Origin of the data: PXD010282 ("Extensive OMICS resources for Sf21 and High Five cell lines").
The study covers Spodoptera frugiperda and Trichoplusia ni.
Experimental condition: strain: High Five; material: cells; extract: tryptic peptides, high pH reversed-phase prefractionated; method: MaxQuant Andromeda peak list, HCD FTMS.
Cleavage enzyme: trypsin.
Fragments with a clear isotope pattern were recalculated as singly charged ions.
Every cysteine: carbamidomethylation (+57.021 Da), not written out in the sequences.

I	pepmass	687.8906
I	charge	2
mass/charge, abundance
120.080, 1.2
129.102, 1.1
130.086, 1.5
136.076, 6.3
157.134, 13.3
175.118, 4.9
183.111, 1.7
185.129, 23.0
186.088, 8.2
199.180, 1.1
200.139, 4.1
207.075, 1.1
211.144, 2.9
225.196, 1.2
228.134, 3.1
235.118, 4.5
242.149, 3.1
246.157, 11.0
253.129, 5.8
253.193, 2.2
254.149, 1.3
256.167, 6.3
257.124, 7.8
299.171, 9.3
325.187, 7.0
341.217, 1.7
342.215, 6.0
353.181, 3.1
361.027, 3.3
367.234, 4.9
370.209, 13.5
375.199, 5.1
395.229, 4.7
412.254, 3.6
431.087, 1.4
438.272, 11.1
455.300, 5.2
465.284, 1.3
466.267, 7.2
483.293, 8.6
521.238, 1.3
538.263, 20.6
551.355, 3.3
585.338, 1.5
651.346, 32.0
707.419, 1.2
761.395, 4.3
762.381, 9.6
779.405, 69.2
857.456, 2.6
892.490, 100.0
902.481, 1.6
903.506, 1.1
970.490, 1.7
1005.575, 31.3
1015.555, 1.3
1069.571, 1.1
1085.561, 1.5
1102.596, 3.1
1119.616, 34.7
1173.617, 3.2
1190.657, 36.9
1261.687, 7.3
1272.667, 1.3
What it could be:
1. LAANLLQLYEAR - high, 99%
Calculated mass: 1373.7667 Da | Error: -0.0 ppm | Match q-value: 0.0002 | From protein: AP-3 complex subunit delta (LOC113493523, A0A7E5VGD4) | Organism: Trichoplusia ni | Residues the ladder does not order: none
Peaks accounted for: {"y1": 175.118, "y2": 246.157, "y3": 375.199, "y4": 538.263, "y5": 651.346, "y6": 779.405, "y7": 892.490, "y8": 1005.575, "y9": 1119.616, "y10": 1190.657, "y11": 1261.687, "b2": 185.129, "b3": 256.167, "b4": 370.209, "b5": 483.293, "y4-NH3": 521.238, "y6-H2O": 761.395, "y6-NH3": 762.381, "y9-NH3": 1102.596, "b4-NH3": 353.181, "b5-H2O": 465.284, "b5-NH3": 466.267, "a2": 157.134, "a4": 342.215, "a5": 455.300, "int AN": 186.088, "int NL-CO": 200.139, "int NL": 228.134, "int LQ": 242.149, "int AAN": 257.124, "int ANL": 299.171, "int NLL": 341.217, "int ANLL": 412.254, "imm Y": 136.076}